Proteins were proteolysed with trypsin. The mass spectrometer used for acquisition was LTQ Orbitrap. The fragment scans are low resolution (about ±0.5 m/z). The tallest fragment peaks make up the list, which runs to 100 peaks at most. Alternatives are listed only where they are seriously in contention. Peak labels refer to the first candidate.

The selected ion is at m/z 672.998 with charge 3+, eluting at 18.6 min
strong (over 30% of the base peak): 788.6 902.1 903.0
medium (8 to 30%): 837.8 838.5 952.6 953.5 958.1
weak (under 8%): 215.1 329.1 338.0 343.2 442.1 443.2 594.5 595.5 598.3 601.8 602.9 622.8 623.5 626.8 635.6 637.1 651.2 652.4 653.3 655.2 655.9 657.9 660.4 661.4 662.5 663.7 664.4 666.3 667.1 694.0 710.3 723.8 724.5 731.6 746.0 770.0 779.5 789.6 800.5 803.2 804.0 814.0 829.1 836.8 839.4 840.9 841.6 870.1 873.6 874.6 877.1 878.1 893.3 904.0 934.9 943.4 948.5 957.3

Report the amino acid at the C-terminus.
Residue: arginine (R).

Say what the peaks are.
y11^2 (666.3) | y12^2 (723.8) | y13^2 (788.6) | y14^2 (837.8) | y15^2 (873.6) | y16^2 (902.1) | y17^2 (952.6) | b2 (215.1) | b5 (442.1) | b5 13C (443.2)

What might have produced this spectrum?
#1 ITGAVEDSGGFRNDYFLR 0.99